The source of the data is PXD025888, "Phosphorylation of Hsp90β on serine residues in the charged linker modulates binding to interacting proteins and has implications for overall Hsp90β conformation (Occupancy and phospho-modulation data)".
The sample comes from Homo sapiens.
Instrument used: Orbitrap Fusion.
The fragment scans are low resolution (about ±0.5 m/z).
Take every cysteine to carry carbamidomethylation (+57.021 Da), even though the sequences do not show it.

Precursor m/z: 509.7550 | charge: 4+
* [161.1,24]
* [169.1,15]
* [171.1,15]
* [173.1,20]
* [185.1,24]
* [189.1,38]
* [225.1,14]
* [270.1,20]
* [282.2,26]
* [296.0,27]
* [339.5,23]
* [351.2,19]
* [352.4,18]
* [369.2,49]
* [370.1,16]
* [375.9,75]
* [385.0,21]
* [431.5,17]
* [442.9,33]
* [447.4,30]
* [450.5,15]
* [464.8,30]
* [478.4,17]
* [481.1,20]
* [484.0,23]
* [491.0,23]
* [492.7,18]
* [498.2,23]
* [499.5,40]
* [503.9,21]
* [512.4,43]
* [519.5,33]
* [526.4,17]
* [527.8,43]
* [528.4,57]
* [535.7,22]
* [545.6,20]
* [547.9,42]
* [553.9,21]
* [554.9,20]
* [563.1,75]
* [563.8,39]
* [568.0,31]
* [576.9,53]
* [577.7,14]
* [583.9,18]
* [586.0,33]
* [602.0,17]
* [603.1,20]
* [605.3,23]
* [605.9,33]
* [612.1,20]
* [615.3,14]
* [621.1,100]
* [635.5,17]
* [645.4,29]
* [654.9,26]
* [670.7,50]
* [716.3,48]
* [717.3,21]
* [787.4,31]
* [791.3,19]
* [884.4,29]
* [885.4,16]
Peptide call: R[+10.0083]AESHSLHSHPAAFEPSR[+10.0083]
Posterior probability: 99%
Modifications: a heavy SILAC label on R1 and a heavy SILAC label on R18
Theoretical neutral mass: 2034.9887 Da
Mass error: +1.1 ppm
Share of listed intensity explained: 26%
Observed mass: 2034.991 Da
Order not shown by the fragments: R1-S4, H5-L7, H8-H10, P16-S17
Peak identities: {"185.1": "y1", "369.2": "y3", "498.2": "y4", "645.4": "y5", "716.3": "y6", "787.4": "y7", "884.4": "y8", "442.9": "y8²⁺", "528.4": "y14³⁺", "791.3": "b7", "576.9": "b10²⁺", "464.8": "b8²⁺ or b13³⁺", "370.1": "y3 13C", "717.3": "y6 13C", "885.4": "y8 13C"}